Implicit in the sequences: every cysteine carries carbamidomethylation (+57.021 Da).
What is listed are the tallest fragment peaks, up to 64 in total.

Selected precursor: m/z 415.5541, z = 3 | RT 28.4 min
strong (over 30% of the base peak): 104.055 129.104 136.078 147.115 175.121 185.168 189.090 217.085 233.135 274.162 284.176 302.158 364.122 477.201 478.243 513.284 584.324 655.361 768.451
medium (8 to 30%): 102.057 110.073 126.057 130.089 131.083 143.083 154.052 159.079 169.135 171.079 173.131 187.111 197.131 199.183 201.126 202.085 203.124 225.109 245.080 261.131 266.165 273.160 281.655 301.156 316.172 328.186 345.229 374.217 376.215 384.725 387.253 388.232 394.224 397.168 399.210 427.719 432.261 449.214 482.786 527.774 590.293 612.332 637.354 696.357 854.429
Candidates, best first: {"SEM(+15.99)IIAATQHK": 0.99}
Formula: C52H89N15O18S
Precursor mass error: +14.0 ppm
Matched intensity: 51%
Neutral mass: 1243.640 Da
Order not fixed by the main ion series: S1-E2, T8-Q9
Peaks accounted for: 102.057 immonium E, 104.055 immonium M, 110.073 immonium H, 129.104 y1-H2O, 130.089 y1-NH3, 147.115 y1, 189.090 a2, 217.085 b2, 266.165 y2-H2O, 284.176 y2, 301.156 int(ATQ), 328.186 y6++, 364.122 b3, 374.217 int(M(+15.99)II), 376.215 y7-NH3++, 384.725 y7++, 394.224 y3-H2O, 432.261 y8-H2O++, 449.214 a4, 477.201 b4, 513.284 y4, 584.324 y5, 590.293 b5, 637.354 y6-H2O, 655.361 y6, 768.451 y7

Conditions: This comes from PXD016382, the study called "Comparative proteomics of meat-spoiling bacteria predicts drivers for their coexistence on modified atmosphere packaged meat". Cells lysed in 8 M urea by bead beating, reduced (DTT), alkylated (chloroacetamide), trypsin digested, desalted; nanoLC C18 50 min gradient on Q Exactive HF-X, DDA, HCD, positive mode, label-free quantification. Conditions of this sample: material: bacterial cells; medium: meat simulation medium; time: exponential growth phase. Proteolytic enzyme: trypsin. Acquired on Q Exactive HF-X with HCD.